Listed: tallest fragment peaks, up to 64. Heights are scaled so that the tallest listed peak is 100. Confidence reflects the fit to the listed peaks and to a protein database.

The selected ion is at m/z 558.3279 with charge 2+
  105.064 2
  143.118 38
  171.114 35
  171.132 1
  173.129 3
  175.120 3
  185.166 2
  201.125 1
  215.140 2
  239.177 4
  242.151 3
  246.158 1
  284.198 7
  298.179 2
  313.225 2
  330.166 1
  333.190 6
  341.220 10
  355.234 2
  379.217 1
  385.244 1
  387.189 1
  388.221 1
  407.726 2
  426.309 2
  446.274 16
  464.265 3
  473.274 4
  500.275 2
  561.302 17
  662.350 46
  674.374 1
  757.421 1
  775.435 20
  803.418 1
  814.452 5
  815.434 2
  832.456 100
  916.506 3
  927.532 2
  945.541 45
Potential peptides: {"AVIGLTDISAR": "99%"}
Mods: none; Calculated monoisotopic mass: 1114.6346 Da; Share of listed intensity explained: 94%; Bonds covered: 9 of 10; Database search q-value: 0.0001; Residues the ladder does not order: A1-V2
Peak annotations: a2 at 143.118; b2 at 171.114; internal-IS-CO at 173.129; y1 at 175.120; internal-IS at 201.125; internal-LT at 215.140; y2 at 246.158; b3 at 284.198; a4 at 313.225; internal-LTD at 330.166; y3 at 333.190; b4 at 341.220; y7-H2O 2+ at 379.217; internal-IGLT at 385.244; internal-GLTD at 387.189; y7 2+ at 388.221; y8-H2O 2+ at 407.726; y4 at 446.274; y9-H2O 2+ at 464.265; y9 2+ at 473.274; y5 at 561.302; y6 at 662.350; y7-H2O at 757.421; y7 at 775.435; y8-H2O at 814.452; y8-NH3 at 815.434; y8 at 832.456; y9-H2O at 927.532; y9 at 945.541

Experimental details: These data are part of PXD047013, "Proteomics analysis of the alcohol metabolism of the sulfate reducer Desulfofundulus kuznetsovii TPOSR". The sample comes from Desulfofundulus sp. TPOSR. Sample conditions: strain: TPOSR (DSM 110707); genome: GCF_011393055.1; material: cells; treatment: lactate (20 mM) as electron donor; time: mid-exponential phase. Protease for the digest: trypsin. Spectra were recorded on Orbitrap Exploris 480 using HCD fragmentation.